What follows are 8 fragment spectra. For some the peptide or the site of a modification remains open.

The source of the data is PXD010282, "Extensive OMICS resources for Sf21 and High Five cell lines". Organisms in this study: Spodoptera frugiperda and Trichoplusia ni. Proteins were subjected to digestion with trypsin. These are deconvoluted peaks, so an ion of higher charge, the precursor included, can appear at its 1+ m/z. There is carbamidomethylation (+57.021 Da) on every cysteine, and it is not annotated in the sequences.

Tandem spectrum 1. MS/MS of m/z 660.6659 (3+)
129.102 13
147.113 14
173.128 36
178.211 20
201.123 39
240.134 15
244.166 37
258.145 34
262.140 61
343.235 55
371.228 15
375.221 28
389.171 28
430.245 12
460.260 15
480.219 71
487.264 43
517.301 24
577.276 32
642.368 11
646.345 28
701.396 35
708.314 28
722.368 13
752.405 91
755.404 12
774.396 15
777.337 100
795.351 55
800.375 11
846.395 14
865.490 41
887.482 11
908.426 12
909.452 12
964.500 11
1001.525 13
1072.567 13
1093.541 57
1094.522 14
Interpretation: unidentified

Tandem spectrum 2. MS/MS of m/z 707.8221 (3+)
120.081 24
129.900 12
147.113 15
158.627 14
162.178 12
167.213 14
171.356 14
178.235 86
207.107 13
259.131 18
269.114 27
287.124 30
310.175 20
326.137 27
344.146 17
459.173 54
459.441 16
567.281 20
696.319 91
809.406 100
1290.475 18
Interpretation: none found

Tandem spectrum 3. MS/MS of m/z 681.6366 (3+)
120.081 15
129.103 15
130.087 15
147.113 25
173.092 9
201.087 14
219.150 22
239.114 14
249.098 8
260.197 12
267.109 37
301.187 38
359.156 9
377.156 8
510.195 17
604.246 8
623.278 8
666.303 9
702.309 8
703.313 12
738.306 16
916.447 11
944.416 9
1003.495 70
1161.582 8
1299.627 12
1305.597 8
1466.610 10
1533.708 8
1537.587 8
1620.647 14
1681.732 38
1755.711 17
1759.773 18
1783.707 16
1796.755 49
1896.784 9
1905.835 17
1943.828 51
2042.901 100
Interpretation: no reliable match

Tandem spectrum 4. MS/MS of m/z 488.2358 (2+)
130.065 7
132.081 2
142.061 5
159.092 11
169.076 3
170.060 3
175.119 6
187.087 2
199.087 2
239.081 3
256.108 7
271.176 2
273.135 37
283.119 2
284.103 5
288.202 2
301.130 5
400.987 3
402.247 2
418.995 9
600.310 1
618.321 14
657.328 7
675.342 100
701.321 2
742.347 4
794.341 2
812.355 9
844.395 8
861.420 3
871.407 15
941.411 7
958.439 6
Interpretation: NWGESNIR
Confidence in the match: good
Fragment ions:
m/z 675.34: y6
m/z 273.14: a2
m/z 618.32: y5
m/z 159.09: imm(W)
m/z 844.40: y7-NH3
m/z 657.33: y6-H2O
m/z 175.12: y1
m/z 284.10: b2-NH3
m/z 301.13: b2
m/z 861.42: y7
m/z 283.12: b2-H2O
m/z 402.25: y3
m/z 288.20: y2
m/z 271.18: y2-NH3
m/z 600.31: y5-H2O

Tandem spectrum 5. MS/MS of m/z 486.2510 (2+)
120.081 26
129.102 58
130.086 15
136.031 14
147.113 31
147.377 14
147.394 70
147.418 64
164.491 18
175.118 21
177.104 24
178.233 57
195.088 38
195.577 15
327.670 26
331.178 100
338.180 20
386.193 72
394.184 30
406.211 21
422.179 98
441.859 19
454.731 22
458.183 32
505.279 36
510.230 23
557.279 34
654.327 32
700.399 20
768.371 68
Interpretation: no peptide assigned

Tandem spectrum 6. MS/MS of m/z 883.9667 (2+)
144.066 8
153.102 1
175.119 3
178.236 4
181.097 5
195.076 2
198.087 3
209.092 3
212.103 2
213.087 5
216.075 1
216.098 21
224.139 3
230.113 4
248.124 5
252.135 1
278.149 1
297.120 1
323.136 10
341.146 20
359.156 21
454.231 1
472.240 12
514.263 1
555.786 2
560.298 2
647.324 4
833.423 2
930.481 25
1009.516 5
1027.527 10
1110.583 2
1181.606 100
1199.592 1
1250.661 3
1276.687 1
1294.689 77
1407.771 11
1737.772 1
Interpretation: unknown

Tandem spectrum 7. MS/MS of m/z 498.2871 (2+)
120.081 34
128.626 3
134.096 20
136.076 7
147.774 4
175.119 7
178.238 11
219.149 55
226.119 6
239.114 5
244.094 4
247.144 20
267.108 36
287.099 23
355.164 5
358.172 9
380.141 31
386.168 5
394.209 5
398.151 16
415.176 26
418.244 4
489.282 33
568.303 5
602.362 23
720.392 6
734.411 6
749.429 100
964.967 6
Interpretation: FVFLSINR
Confidence in the match: fair
Fragment ions:
m/z 749.43: y6
m/z 219.15: a2
m/z 120.08: imm(F)
m/z 489.28: y4
m/z 602.36: y5
m/z 247.14: b2
m/z 175.12: y1
m/z 394.21: b3

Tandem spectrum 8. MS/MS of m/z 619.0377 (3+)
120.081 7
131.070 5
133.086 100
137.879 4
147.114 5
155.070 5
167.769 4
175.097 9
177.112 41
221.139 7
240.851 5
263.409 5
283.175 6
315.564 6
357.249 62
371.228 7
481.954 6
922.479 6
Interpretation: no confident match